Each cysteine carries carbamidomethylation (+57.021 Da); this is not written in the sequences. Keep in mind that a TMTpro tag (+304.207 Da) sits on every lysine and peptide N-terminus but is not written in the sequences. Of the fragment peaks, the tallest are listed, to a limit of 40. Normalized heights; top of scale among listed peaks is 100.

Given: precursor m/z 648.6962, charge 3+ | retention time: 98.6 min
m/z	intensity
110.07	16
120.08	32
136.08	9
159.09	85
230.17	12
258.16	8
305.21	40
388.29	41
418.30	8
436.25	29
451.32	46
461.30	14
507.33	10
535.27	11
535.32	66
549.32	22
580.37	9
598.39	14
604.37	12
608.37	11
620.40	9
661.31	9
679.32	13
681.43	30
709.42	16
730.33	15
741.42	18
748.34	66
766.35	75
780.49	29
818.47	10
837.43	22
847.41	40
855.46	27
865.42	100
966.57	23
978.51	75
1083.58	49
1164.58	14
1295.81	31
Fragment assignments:
y1 451.32
y2 598.39
y3 681.43
y4 780.49
y5 966.57
b2 535.27
b4 679.32
b5 766.35
b6 865.42
b7 978.51
b8 1164.58
b4-H2O 661.31
b5-H2O 748.34
b6-H2O 847.41
a6 837.43
F immonium 120.08
W immonium 159.09
cleaved tag 305.21
Best match: DDGSSVIWVT(-18.01)FK
How sure: good, 90%
Calculated mass: 1943.0650 Da
Error: +0.9 ppm
Explained intensity: 62%
Order not shown by the fragments: D1-D2, G3-S4

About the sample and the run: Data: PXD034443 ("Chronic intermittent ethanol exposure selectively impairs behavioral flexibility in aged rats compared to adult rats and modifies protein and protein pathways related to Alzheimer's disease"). The sample was obtained from Rattus norvegicus. Sample details: material: hippocampus; time: young adult (8 weeks old at start); tmt mix: ethanol gavage and water gavage rats; fraction: 7. The digestion used trypsin. Acquired on Q Exactive HF.